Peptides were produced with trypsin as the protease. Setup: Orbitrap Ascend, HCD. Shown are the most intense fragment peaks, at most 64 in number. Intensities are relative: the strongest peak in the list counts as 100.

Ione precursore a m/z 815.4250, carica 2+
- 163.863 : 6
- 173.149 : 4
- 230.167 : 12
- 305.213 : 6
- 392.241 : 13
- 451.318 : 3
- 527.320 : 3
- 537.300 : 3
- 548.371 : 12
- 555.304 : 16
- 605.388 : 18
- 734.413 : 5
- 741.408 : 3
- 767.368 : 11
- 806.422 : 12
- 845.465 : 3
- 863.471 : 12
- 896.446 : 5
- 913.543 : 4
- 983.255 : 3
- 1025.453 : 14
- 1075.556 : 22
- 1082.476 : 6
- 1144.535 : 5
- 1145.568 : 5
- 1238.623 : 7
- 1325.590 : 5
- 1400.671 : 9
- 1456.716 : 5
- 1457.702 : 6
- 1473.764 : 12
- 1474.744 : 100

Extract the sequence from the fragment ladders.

Since the precursor at m/z 815.4250 has charge 2+, its neutral mass is 1628.835 Da.

y ions, from the C-terminus, starting at water plus a proton (19.018):
y1 451.318: +432.300 = K(+304.21)
y2 548.371: +97.053 = P
y3 605.388: +57.017 = G
y5 863.471: +258.083 = tentatively E + E
y7 1075.556: +212.085 = a mass that would fit D + P
y8 1238.623: +163.067 = Y
Intact peptide (MH+) less the final y ion: 391.22 = S with the terminal +304.21

From the N-terminus, the b series, with one proton (1.007) as its origin:
b1 392.241: +391.234 = S with the terminal +304.21
b2 555.304: +163.063 = Y
b(n) 896.446: +341.142 = an open gap

Given the precursor mass, the b ion at 896.446 and the y ion at 863.471 break bonds that are 129.07 apart: E
Given the precursor mass, the b ion at 896.446 and the y ion at 605.388 break bonds that are 129.02 apart: E

These singly charged ions give only part of the sequence: (tmtpro)-SY[212.085 Da]EEGPK(tmtpro).

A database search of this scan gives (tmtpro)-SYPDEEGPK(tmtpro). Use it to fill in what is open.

The gap of 212.085 is PD, calculated 212.080.
Its calculated mass is 1628.854 Da, and the precursor gives 1628.835.

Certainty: secure, 99%
Marked peaks: 451.32 (y1) | 548.37 (y2) | 605.39 (y3) | 863.47 (y5) | 1075.56 (y7) | 1238.62 (y8) | 392.24 (b1) | 555.30 (b2) | 896.45 (b5) | 1025.45 (b6) | 1082.48 (b7) | 845.47 (y5-H2O) | 537.30 (b2-H2O) | 527.32 (a2) | 806.42 (precursor-H2O²⁺) | 305.21 (whole tag)